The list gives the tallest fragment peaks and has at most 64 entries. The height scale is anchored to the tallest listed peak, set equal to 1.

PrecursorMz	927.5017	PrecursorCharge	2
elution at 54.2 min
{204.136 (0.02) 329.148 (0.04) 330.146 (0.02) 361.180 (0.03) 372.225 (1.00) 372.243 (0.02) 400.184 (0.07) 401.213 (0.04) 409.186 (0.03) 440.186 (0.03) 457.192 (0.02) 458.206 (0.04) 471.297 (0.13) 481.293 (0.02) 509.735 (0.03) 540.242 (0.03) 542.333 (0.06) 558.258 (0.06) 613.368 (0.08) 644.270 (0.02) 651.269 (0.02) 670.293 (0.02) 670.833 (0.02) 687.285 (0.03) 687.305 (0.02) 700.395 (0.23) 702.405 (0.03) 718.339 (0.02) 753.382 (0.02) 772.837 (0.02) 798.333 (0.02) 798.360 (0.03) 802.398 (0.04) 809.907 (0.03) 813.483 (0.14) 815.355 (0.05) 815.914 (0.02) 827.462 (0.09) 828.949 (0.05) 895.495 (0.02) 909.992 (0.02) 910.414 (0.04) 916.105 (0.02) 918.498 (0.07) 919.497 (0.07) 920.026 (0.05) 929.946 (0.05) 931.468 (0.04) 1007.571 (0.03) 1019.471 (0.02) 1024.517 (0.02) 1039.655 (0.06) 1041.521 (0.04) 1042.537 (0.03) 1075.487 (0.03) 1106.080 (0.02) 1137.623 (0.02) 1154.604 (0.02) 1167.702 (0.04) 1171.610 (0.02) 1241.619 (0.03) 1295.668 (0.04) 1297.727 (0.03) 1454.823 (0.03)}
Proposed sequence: EAQAGTEQLLLSAAVPAGK
Conf.: almost certain
Mods: none | Formula: C80H136N22O28 | Calculated monoisotopic mass: 1852.9894 Da | Precursor error: -0.3 ppm | Explained intensity: 69% | From protein: Chitinase-3-like protein 1 (CHI3L1, P30922) | Residues: 164-182 | Taxon: Bos taurus
Matched peaks:
| m/z | ion |
|---|---|
| 372.225 | y4 |
| 700.395 | y8 |
| 813.483 | y9 |
| 471.297 | y5 |
| 827.462 | y17^2 |
| 613.368 | y7 |
| 918.498 | precursor-H2O^2 |
| 400.184 | b4 |
| 558.258 | b6 |
| 1039.655 | y11 |
| 542.333 | y6 |
| 815.355 | b8 |
| 329.148 | b3 |
| 1295.668 | b13-NH3 |
| 1167.702 | y12 |
| 910.414 | b9-H2O |
| 1041.521 | b10 |
| 687.285 | b7 |
| 1454.823 | y15 |
| 1241.619 | b12 |
| 540.242 | b6-H2O |
| 440.186 | b5-NH3 |
| 1154.604 | b11 |
| 798.333 | b8-NH3 |
| 204.136 | y2 |

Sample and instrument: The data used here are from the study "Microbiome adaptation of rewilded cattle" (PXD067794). In terms of species, the sample is from Bos taurus. Sample details: material: feces; setting: rewilded free-ranging herd, forest and coastal foraging; extract: microbial cell protein, in-gel tryptic digest. Proteolysis: trypsin. These spectra were measured on timsTOF Pro.